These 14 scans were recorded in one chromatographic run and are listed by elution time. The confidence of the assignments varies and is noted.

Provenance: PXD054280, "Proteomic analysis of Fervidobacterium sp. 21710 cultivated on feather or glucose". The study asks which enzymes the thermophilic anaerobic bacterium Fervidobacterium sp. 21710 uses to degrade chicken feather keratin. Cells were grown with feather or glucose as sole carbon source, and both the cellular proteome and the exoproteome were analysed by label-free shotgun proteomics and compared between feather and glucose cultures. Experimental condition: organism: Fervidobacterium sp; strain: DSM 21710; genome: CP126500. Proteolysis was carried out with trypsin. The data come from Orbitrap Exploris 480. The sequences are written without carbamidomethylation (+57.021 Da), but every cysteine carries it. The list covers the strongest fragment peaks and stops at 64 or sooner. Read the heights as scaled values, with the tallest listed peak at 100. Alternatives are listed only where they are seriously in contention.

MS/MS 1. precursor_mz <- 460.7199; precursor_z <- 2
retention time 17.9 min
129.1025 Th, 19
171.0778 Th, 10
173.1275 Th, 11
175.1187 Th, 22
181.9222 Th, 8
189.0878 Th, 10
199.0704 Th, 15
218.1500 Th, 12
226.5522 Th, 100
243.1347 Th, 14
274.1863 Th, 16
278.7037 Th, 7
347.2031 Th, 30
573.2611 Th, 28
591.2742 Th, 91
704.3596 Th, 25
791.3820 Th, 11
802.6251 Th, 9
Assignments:
mz,ion
175.1187,y1 +R
347.2031,y3 +TA
591.2742,y5 +ED
704.3596,y6 +I
791.3820,y7 +S
573.2611,y5-H2O
199.0704,b2-H2O
189.0878,a2
243.1347,int(IE)
Leading candidate: ESIEDTAR
ID confidence: strong, 95%
Calculated mass: 919.4247 Da | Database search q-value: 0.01

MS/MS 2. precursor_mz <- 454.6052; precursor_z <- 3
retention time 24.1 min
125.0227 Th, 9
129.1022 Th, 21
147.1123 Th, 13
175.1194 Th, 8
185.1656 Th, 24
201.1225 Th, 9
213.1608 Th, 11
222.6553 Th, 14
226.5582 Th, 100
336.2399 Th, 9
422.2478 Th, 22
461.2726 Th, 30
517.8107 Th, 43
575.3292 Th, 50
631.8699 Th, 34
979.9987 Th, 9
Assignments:
mz,ion
175.1194,y1 +R
222.6553,y3^2 +LR
461.2726,y7^2
517.8107,y8^2 +L
575.3292,y9^2 +D
631.8699,y10^2 +L
213.1608,b2 +VL
185.1656,a2
Leading candidate: VLDLPHKDLRR
ID confidence: very strong, 98%
Calculated mass: 1360.7939 Da | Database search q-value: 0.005

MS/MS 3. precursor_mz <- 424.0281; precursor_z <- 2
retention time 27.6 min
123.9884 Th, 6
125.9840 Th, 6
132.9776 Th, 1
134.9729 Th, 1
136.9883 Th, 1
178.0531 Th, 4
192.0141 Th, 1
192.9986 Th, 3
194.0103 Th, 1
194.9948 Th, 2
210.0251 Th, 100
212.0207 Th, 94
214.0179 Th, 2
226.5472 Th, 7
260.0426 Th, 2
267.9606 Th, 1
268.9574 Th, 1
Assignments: none made
Leading candidate: not identified

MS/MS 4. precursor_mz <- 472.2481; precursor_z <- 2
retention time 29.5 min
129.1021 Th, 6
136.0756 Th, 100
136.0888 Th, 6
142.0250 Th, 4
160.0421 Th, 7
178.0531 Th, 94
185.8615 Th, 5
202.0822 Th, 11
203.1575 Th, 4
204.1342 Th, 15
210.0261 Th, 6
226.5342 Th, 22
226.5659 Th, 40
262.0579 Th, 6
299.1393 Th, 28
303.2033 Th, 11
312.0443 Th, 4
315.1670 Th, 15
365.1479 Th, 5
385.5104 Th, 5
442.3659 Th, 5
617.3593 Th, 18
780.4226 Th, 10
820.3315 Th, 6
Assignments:
mz,ion
204.1342,y2 +GK
303.2033,y3 +V
617.3593,y6 +SNI
780.4226,y7 +Y
129.1021,y1-H2O
299.1393,a2
202.0822,int(SN)
315.1670,int(SNI)
365.1479,int(YSN)
136.0756,Y immonium
Leading candidate: YYSNIVGK
ID confidence: strong, 85%
Other possibilities: anything else [very weak, 15%]
Calculated mass: 942.4811 Da | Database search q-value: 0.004

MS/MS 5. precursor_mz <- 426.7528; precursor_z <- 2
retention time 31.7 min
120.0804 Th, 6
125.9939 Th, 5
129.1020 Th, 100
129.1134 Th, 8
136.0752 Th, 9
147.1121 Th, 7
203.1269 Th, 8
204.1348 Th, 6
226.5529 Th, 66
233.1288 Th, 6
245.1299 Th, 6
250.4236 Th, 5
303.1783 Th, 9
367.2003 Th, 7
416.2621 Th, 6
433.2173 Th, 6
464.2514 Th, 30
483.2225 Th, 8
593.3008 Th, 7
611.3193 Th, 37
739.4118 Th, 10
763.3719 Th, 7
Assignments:
mz,ion
147.1121,y1 +K
204.1348,y2 +G
367.2003,y3 +Y
464.2514,y4 +P
611.3193,y5 +F
739.4118,y6 +K
129.1020,y1-H2O
120.0804,F immonium
136.0752,Y immonium
Leading candidate: IKFPYGK
ID confidence: very strong, 98%
Calculated mass: 851.4905 Da | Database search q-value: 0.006

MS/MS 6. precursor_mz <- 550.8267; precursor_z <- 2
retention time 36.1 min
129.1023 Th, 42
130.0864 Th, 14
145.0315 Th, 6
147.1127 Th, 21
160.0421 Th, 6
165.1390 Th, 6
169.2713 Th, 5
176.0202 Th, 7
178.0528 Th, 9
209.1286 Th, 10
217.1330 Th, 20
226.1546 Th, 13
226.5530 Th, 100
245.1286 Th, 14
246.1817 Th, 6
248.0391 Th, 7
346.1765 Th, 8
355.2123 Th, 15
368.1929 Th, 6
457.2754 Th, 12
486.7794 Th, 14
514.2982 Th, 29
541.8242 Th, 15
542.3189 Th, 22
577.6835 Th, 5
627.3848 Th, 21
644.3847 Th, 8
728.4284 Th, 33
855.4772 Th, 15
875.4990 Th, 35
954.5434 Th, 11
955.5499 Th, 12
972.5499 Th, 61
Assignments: none made
Leading candidate: no peptide assigned

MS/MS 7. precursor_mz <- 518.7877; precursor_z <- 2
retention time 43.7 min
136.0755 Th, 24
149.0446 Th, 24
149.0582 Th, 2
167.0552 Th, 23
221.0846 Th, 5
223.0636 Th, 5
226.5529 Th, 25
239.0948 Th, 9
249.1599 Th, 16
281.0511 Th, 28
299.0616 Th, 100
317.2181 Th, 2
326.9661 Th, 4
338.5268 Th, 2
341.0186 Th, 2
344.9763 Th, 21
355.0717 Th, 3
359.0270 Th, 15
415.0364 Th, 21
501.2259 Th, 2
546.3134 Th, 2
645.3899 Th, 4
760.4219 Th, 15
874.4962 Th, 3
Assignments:
mz,ion
317.2181,y3 +GIK
645.3899,y6 +VQT
760.4219,y7 +D
249.1599,a2
136.0755,Y immonium
Leading candidate: YLDVQTGIK
ID confidence: moderate, 75%
Other possibilities: anything else [very weak, 25%]

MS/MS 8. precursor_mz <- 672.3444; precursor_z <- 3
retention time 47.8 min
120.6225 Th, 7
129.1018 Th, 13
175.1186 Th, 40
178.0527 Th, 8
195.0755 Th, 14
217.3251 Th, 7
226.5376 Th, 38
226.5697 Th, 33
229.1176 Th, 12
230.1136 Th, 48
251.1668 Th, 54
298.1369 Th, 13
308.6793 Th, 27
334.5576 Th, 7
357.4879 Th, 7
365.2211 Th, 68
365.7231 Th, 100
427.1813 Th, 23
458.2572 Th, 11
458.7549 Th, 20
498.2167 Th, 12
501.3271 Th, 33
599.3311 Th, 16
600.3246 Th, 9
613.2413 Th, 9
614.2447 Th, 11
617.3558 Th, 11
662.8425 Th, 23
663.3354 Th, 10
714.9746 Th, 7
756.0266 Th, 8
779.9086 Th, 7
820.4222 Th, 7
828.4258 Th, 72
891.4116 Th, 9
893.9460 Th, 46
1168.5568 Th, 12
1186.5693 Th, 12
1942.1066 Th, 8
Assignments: none made
Leading candidate: unassigned

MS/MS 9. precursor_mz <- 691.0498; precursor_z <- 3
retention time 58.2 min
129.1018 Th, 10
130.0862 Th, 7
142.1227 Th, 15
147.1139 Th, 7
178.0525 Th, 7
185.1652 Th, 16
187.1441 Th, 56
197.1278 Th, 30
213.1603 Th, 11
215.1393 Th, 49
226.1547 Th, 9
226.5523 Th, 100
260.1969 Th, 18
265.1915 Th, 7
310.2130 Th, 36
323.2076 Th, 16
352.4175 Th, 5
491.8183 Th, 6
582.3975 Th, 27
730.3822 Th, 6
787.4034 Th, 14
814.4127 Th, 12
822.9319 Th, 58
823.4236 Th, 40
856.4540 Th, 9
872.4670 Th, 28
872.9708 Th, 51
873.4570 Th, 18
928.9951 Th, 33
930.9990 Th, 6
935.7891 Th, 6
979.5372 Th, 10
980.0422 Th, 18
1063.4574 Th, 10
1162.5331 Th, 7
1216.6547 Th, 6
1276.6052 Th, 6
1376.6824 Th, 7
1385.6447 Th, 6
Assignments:
mz,ion
147.1139,y1 +K
260.1969,y2 +L
582.3975,y5 +PPK
730.3822,y11^2
787.4034,y12^2 +N
822.9319,y13^2 +A
872.4670,y14^2 +V
928.9951,y15^2 +L
979.5372,y16^2 +T
215.1393,b2 +IT
129.1018,y1-H2O
130.0862,y1-NH3
814.4127,y13-NH3^2
197.1278,b2-H2O
310.2130,b3-H2O
187.1441,a2
185.1652,int(LV-CO)
213.1603,int(LV)
226.1547,int(PK)
323.2076,int(PPK)
872.9708,y14^2 iso1
980.0422,y16^2 iso1
Leading candidate: ITLVANENYWREPPKLK
ID confidence: very strong, 99%
Calculated mass: 2070.1262 Da | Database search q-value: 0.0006

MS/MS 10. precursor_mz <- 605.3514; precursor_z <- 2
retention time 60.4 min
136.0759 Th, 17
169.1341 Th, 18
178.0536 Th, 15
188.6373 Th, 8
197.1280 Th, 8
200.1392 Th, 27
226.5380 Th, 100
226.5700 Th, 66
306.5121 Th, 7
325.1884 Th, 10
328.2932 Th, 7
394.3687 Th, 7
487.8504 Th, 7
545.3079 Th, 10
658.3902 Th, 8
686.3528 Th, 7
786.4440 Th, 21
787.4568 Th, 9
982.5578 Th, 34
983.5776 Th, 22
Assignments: none made
Leading candidate: no peptide assigned

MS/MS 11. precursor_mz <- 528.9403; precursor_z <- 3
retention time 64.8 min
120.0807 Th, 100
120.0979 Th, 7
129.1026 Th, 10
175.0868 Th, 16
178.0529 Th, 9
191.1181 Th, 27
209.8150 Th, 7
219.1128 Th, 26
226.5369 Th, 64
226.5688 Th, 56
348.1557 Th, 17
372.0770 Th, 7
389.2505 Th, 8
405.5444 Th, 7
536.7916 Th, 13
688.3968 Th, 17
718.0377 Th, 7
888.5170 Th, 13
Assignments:
mz,ion
389.2505,y3 +NKK
219.1128,b2 +FA
348.1557,b3 +E
129.1026,y1-H2O
536.7916,y9-H2O^2
191.1181,a2
120.0807,F immonium
Leading candidate: FAEFWTVDSINKK
ID confidence: moderate, 65%
Other possibilities: anything else [very weak, 35%]

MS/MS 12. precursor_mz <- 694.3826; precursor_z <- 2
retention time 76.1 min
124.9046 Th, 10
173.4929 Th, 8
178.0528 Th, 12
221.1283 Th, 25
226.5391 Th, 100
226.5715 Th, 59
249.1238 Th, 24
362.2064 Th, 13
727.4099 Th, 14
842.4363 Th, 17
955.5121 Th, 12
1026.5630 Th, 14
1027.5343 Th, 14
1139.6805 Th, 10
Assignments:
mz,ion
727.4099,y6
842.4363,y7 +D
955.5121,y8 +I
1026.5630,y9 +A
249.1238,b2 +TF
362.2064,b3 +I
221.1283,a2
Leading candidate: TFIAIDVNPEIR
ID confidence: strong, 90%
Calculated mass: 1386.7507 Da | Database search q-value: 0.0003

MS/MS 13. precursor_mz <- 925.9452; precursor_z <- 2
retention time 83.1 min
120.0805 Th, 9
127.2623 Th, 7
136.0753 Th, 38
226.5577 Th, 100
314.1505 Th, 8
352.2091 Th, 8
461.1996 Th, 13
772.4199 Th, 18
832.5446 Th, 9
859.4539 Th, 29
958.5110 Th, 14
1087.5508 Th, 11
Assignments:
mz,ion
772.4199,y7
859.4539,y8 +S
958.5110,y9 +V
1087.5508,y10 +E
461.1996,int(PSFE)
120.0805,F immonium
136.0753,Y immonium
Leading candidate: (-17.03)-QASYPSFEVSPDATQLK
ID confidence: strong, 90%
Calculated mass: 1849.8734 Da | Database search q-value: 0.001

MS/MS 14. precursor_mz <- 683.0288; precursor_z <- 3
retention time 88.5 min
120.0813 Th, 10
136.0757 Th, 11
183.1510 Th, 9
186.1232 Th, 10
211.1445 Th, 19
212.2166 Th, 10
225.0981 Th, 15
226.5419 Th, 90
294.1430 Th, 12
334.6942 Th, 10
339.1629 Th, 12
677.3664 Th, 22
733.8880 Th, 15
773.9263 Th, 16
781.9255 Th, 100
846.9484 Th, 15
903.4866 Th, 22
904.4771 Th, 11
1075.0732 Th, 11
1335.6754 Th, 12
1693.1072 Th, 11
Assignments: none made
Leading candidate: unassigned